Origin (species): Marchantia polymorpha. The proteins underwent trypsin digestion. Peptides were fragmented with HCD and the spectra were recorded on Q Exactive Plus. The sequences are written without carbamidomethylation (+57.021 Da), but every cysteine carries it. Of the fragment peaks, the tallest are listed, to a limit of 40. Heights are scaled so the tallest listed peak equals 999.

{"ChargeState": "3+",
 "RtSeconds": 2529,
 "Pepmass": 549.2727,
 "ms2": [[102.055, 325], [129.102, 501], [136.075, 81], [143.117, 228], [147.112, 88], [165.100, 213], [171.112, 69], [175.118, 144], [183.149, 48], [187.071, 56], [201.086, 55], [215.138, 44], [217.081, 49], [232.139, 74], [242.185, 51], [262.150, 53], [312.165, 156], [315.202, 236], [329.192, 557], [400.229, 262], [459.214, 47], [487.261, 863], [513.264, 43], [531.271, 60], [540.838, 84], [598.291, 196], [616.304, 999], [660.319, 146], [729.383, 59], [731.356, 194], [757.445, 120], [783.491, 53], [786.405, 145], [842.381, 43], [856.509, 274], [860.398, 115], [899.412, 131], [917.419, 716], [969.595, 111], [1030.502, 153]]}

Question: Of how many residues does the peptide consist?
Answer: The peptide has 16 residues.

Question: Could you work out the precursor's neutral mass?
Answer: That works out to 1644.796 Da: (m/z − 1.00728) × 3.

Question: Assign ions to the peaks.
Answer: 616.304 = y6; 487.261 = y5; 917.419 = b9; 329.192 = y3; 102.055 = immonium E; 400.229 = y4; 315.202 = b3; 143.117 = internal GI-CO; 165.100 = y3++; 598.291 = y6-H2O; 731.356 = b7; 312.165 = y3-NH3; 1030.502 = b10; 660.319 = b6; 786.405 = y8; 175.118 = y1; 899.412 = b9-H2O; 860.398 = b8; 232.139 = y2; 171.112 = internal GI; 531.271 = b5; 729.383 = y7; 187.071 = internal EG; 201.086 = internal EA; 217.081 = internal SE; 459.214 = b9++; 842.381 = b8-H2O; 513.264 = b5-H2O

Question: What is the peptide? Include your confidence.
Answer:
1) KSVSEEAEGIESAPGR	0.99

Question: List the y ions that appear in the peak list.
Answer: y1, y2, y3, y4, y5, y6, y7 and y8.

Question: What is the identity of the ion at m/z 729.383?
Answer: m/z 729.383 is labelled y7, which refers to the last 7 residues (IESAPGR), charge 1+.

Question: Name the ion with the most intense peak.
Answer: m/z 616.304, ion y6, the last 6 residues (ESAPGR), charge 1+.